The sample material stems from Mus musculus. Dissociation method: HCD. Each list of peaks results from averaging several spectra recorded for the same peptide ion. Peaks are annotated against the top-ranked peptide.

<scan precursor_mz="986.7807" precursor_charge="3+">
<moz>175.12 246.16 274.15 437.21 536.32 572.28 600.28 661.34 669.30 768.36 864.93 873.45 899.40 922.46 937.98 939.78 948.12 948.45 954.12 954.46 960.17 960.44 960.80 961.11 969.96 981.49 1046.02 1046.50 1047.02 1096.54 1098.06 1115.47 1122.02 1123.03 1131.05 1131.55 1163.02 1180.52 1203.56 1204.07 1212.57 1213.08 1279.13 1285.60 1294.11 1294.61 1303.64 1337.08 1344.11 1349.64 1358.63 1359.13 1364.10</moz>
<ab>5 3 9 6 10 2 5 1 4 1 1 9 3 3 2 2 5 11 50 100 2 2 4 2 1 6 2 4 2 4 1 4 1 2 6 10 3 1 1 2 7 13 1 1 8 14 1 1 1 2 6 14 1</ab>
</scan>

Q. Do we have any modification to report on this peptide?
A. Yes, the following: an iTRAQ 4-plex tag on the N-terminus and phosphorylation on S4.

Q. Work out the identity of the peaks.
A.
y1 +R 175.12
y4 +TFL 536.32
y8 922.46
y16++ 873.45
y17++ +E 937.98
y18++ +S 981.49
y19++ +E 1046.02
y20++ +T 1096.54
b1 +(itraq4)-E 274.15
b2 +Y 437.21
b3 +Y 600.28
y12-NH3 1303.64
y16-NH3++ 864.93
y21-H3PO4++ 1131.05
y22-H3PO4++ 1212.57
y23-H3PO4++ 1294.11
b4-H3PO4 669.30
b6-H3PO4 899.40
b8-H3PO4 1115.47
b16-H3PO4++ 969.96
b20-H3PO4++ 1163.02
a1 246.16
a3 572.28
p-H3PO4+++ 954.12
p-H3PO4+++ M+1 954.46
y21-H3PO4++ M+1 1131.55
y22-H3PO4++ M+1 1213.08
y23-H3PO4++ M+1 1294.61

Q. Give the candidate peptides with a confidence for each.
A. (itraq4)-EYYS(ph)TESEPLTNGGQRPSSDTFLR (strong, 95%)

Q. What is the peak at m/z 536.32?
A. Ion y4 is the peak at m/z 536.32: the last 4 residues (TFLR), charge 1+.